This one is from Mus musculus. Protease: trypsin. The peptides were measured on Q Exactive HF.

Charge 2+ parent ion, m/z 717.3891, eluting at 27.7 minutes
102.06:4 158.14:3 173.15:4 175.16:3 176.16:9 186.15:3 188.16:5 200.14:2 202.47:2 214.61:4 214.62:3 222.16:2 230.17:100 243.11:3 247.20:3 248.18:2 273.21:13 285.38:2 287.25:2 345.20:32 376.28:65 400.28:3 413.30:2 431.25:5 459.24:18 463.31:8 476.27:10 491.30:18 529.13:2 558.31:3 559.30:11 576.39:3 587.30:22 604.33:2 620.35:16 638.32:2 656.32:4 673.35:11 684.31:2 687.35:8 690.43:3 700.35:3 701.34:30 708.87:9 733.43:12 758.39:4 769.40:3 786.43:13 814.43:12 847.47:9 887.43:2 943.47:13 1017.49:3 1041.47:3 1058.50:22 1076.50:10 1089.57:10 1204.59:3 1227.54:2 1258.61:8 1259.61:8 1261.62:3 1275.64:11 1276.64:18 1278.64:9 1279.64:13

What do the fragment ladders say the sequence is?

In neutral form, the 2+ precursor at m/z 717.3891 has a mass of 1432.764 Da.

The y series is read from the C-terminus and starts from water plus a proton (19.018):
y1 376.28: +357.26 = K(+229.16)
y2 491.30: +115.02 = D
y3 620.35: +129.05 = E
y4 733.43: +113.08 = L/I
y5 847.47: +114.04 = N
y7 1089.57: +242.10 = possibly N + Q (order not shown)
Taking the last y ion from MH+ leaves 344.20 = D with the terminal +229.16

Reading from the N-terminal end, the b series starts at a proton (1.007):
b1 345.20: +344.19 = D with the terminal +229.16
b2 459.24: +114.04 = N
b3 587.30: +128.06 = Q
b4 701.34: +114.04 = N
b5 814.43: +113.09 = L/I
b6 943.47: +129.04 = E
b7 1058.50: +115.03 = D
Subtracting water and the last b ion from MH+: 357.26 = K(+229.16)

The peptide matched here is [+229.1629]-DNQNLEDK[+229.1629]; its mass is calculated as 1432.756 Da. Telling L from I takes more than these masses.

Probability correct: 99%
Ions assigned: {"E immonium": 102.06, "tag ion": 230.17, "internal-NQ": 243.11, "b1": 345.20, "y1": 376.28, "a2": 431.25, "b2": 459.24, "y2": 491.30, "a3": 559.30, "b3": 587.30, "y3": 620.35, "a4": 673.35, "b4-NH3": 684.31, "b4": 701.34, "prec-NH3 2+": 708.87, "y4": 733.43, "a5": 786.43, "b5": 814.43, "y5": 847.47, "b6": 943.47, "b7-NH3": 1041.47, "b7": 1058.50, "y7": 1089.57}